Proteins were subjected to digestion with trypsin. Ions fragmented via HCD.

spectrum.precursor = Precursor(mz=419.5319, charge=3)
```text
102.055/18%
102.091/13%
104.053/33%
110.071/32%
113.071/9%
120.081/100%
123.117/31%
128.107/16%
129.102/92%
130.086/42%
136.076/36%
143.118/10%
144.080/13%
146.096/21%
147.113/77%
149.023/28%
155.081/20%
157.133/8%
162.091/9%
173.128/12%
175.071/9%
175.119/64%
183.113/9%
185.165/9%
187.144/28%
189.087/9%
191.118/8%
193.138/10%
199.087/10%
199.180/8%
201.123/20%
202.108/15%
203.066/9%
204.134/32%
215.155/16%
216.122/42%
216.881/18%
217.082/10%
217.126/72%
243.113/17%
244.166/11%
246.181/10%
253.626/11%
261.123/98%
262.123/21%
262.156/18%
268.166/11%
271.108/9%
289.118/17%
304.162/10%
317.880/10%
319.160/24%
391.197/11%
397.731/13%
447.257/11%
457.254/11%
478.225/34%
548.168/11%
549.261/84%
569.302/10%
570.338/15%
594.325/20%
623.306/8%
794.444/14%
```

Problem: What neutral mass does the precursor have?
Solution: Neutral mass = 3 × (m/z − 1.00728) = 1255.574 Da.

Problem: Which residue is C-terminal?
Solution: Lysine, i.e. K.

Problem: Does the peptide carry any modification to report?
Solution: No, none to report.

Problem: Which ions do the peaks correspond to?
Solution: y1 +K (147.11), y2 +G (204.13), y3 +D (319.16), y4 +K (447.26), y5 +F (594.33), y7 +SL (794.44), y7++ (397.73), y1-H2O (129.10), y1-NH3 (130.09), internal FKD (391.20), imm. E (102.06), imm. M (104.05), imm. F (120.08)

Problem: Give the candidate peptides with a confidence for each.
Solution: MDSESLFKDGK, probability 99%

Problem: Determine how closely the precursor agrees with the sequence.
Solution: The deviation from the calculated m/z of 419.5324 is -1.3 ppm.